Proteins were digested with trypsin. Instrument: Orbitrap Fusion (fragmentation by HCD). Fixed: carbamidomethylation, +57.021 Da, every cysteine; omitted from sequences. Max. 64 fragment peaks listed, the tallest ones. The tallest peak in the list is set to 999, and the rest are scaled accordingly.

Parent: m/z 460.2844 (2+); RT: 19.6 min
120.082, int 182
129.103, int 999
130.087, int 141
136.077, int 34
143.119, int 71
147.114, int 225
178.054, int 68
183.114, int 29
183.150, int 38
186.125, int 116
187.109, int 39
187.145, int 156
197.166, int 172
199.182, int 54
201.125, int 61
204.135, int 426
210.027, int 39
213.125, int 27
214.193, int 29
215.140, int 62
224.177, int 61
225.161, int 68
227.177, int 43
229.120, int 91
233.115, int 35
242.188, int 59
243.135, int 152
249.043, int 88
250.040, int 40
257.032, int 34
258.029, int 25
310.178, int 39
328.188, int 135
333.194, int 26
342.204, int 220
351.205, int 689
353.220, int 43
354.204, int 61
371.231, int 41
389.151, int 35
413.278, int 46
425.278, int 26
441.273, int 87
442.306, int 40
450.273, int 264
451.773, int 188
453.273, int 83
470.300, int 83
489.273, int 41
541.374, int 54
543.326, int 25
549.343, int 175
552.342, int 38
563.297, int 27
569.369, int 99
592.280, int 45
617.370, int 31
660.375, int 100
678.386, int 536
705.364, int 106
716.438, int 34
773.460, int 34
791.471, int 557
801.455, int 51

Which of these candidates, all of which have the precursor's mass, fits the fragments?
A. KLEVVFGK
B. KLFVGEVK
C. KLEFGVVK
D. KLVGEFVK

A = KLEVVFGK.

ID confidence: high, 99%
Fragment ions:
y1-H2O 129.103
y3 351.205
y7 791.471
y6 678.386
y2 204.135
y4 450.273
y1 147.114
int. LEV 342.204
precursor-NH3 2+ 451.773
imm(F) 120.082
y5 549.343
int. LE 243.135
y1-NH3 130.087
int. EVV 328.188
y2-H2O 186.125
y6-H2O 660.375
b5 569.369
int. EV 229.120
int. LEVV 441.273
b4-NH3 453.273
b4 470.300
b2-NH3 225.161
int. LE-CO 215.140
b2-H2O 224.177
int. EV-CO 201.125
b3-NH3 354.204
b2 242.188
a5 541.374
b3-H2O 353.220
b3 371.231
a4 442.306
int. EVV-H2O 310.178
y2-NH3 187.109
b5-NH3 552.342
b6 716.438
b7 773.460
a2 214.193
y3-H2O 333.194